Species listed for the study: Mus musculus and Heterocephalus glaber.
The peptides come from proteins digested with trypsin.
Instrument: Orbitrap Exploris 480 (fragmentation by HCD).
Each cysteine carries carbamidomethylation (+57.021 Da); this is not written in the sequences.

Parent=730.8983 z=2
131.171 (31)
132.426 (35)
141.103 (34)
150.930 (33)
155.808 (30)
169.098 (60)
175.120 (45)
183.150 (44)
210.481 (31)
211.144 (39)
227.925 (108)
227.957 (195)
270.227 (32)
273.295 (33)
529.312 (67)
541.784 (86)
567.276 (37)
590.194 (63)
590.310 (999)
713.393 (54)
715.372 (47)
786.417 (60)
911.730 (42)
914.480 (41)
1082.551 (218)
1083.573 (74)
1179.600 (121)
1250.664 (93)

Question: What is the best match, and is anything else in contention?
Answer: IPAPPAQAGEPSGLR - 0.99

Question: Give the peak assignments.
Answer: 141.103 int. PA-CO, 169.098 int. PA, 175.120 y1, 183.150 a2, 211.144 b2, 529.312 y5, 541.784 y11++, 590.310 y12++, 715.372 y7, 786.417 y8, 914.480 y9, 1082.551 y11, 1179.600 y12, 1250.664 y13

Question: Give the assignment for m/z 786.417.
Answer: The m/z 786.417 peak is y8, meaning the last 8 residues (AGEPSGLR), charge 1+.

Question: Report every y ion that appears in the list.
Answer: y1, y5, y7, y8, y9, y11, y12 and y13.

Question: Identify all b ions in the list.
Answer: b2.